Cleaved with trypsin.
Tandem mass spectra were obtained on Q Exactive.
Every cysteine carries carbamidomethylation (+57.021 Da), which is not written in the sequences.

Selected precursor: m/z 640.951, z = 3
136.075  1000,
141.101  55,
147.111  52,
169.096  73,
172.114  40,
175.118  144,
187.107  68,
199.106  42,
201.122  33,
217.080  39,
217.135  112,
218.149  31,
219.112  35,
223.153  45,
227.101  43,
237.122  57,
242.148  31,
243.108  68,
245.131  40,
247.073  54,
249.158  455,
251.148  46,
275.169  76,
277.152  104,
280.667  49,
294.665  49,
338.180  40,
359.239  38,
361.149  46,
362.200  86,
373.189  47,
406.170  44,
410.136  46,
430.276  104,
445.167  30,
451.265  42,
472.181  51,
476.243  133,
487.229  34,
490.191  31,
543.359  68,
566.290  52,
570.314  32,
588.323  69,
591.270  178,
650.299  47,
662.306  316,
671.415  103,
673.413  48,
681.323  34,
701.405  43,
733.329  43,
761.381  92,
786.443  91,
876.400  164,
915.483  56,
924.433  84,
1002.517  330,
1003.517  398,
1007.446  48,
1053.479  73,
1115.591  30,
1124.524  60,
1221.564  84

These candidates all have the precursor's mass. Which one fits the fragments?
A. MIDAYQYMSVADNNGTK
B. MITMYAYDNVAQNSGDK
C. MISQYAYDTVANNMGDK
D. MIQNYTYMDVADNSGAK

The answer is D, MIQNYTYMDVADNSGAK. How many b and y ions match? 2 for A, 2 for B, 2 for C and 14 for D.

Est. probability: 99%
Peak identities: Y immonium (136.08), y1 (147.11), y2-NH3 (201.12), a2 (217.14), y2 (218.15), IQ internal (242.15), QN internal (243.11), b2 (245.13), MD internal (247.07), y3 (275.17), y4 (362.20), b3 (373.19), QNY internal (406.17), YMD internal (410.14), y5 (476.24), b4 (487.23), y6 (591.27), b5 (650.30), y7 (662.31), b6-H2O (733.33), y8 (761.38), y9 (876.40), y10 (1007.45)
Probably mixed in: YLSEDQLAALR (2+, m/z 639.84): y1 (175.12), b2 (277.15), y3 (359.24), y4 (430.28), y5 (543.36), y6 (671.42), y7 (786.44), y8 (915.48), y9 (1002.52), y10 (1115.59)